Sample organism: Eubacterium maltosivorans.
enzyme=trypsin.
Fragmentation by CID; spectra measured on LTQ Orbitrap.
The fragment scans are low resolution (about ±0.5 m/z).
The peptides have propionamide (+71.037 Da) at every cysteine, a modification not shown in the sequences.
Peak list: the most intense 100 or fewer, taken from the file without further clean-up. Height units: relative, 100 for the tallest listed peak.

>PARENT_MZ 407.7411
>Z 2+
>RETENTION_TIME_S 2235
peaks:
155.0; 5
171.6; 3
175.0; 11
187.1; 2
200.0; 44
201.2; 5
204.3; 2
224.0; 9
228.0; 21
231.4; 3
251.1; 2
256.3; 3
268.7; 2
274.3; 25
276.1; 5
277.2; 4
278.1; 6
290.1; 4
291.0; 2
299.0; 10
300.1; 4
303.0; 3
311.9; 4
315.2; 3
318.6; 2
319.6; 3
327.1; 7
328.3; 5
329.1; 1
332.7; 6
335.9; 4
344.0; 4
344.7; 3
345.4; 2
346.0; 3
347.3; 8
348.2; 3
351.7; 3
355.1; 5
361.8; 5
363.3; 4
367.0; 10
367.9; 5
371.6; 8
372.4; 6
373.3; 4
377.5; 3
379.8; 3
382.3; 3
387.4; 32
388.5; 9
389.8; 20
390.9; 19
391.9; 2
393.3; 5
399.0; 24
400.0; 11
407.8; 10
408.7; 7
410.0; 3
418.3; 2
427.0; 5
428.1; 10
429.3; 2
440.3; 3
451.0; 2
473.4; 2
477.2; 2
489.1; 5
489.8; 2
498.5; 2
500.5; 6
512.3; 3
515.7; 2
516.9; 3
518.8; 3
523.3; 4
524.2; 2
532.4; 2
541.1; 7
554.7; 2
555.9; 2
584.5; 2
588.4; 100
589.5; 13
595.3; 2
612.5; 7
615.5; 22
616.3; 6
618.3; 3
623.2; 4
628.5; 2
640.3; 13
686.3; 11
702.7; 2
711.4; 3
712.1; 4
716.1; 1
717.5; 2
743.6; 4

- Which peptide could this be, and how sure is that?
  AGADLLVR [99%]

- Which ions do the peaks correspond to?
  175.0	y1
200.0	b3
274.3	y2
387.4	y3
388.5	y3 13C
428.1	b5
429.3	b5 13C
523.3	b6-H2O
615.5	y5
616.3	y5 13C
640.3	b7
686.3	y6

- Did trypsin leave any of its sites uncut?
  There are none.